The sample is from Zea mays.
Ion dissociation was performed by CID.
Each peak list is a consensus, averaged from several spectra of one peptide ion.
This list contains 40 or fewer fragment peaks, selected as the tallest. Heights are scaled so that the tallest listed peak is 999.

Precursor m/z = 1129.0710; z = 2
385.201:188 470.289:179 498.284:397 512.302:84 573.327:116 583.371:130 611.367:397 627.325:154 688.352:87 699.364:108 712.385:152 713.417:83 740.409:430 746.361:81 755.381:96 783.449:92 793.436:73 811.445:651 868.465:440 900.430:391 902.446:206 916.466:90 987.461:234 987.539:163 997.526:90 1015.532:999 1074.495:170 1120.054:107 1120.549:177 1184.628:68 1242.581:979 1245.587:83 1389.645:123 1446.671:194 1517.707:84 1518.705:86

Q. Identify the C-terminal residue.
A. Arginine, i.e. R.

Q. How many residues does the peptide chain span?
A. Peptide length = 22 residues.

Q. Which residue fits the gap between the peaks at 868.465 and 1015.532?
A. The peaks are 147.067 apart, matching phenylalanine (F) with residue mass 147.068.

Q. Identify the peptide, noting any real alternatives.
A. LGVDIIEAGFPASSPDDLDAVR
Conf.: 0.99

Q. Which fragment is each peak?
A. 573.33 is y5 | 688.35 is y6 | 900.43 is y8 | 987.46 is y9 | 1074.50 is y10 | 1242.58 is y12 | 1389.65 is y13 | 1446.67 is y14 | 1517.71 is y15 | 385.20 is b4 | 498.28 is b5 | 611.37 is b6 | 740.41 is b7 | 811.45 is b8 | 868.47 is b9 | 1015.53 is b10 | 793.44 is b8-H2O | 997.53 is b10-H2O | 470.29 is a5 | 583.37 is a6 | 783.45 is a8 | 987.54 is a10 | 1120.05 is prec-H2O^2+ | 1120.55 is prec-NH3^2+ | 1518.71 is y15 isotope

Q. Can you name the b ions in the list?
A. b4, b5, b6, b7, b8, b9 and b10.

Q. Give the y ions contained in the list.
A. y5, y6, y8, y9, y10, y12, y13, y14 and y15.

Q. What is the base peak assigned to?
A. At m/z 1015.532: b10, corresponding to the first 10 residues (LGVDIIEAGF), charge 1+.